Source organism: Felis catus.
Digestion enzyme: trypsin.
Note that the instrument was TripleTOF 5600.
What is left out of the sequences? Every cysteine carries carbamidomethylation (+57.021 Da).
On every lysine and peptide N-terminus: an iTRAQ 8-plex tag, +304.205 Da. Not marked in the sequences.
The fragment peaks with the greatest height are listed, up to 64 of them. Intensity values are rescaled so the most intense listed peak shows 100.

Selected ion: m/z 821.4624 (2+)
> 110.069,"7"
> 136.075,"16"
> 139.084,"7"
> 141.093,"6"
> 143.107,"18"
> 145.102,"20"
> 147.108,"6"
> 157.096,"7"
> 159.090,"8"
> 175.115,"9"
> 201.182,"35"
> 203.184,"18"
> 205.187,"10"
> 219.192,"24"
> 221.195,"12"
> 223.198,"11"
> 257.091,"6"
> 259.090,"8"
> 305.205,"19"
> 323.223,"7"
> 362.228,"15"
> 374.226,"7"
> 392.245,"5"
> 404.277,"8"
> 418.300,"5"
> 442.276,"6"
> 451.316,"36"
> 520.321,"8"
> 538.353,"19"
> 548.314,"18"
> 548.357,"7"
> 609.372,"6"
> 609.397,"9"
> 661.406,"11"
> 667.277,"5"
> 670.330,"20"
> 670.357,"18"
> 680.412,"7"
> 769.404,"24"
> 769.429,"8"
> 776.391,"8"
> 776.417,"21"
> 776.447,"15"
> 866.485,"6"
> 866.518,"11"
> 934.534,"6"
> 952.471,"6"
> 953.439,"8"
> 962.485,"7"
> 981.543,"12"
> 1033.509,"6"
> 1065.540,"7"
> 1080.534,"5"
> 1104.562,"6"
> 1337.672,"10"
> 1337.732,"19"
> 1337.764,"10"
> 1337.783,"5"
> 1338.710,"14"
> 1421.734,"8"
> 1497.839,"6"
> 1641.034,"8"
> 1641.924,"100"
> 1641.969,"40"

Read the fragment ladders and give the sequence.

The precursor ion (m/z 821.4624, charge 2+) has a neutral mass of 1640.910 Da.

y series, reading in from the C-terminus, initial value water plus a proton (19.018):
y1 451.316: +432.298 = K(+304.21)
y2 538.353: +87.037 = S
y3 609.397: +71.044 = A
y5 866.518: +257.121 = a gap that may be A + W, or E + Q (this step gives no order)
y6 981.543: +115.025 = D
From: last y ion; to: whole peptide (MH+); difference: 660.37 = a gap of unknown composition

Beginning at a proton (1.007), read the b ions from the N-terminus:
b1 362.228: +361.221 = G with the terminal +304.21
b2 548.314: +186.086 = W
b3 661.406: +113.092 = L/I
b4 776.417: +115.011 = D
b5 962.485: +186.068 = W
b7 1104.562: +142.077 = possibly A + A
Last b -> MH+ - H2O (whole peptide): 519.34 = a gap that may be K(+304.21) + S (this step gives no order)

Across the two ladders, b 962.485 to the complement of y 609.397: 71.04 = A

The peptide comes out as GWIDWAASK, calculated mass 1640.914 Da. The mass differences alone cannot distinguish L from I.

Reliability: 0.99
Fragment ions: y1 (451.316); y2 (538.353); y3 (609.397); y4 (680.412); y5 (866.518); y6 (981.543); b1 (362.228); b2 (548.314); b3 (661.406); b4 (776.417); b5 (962.485); b7 (1104.562); a2 (520.321); precursor (1641.924); immonium W (159.090)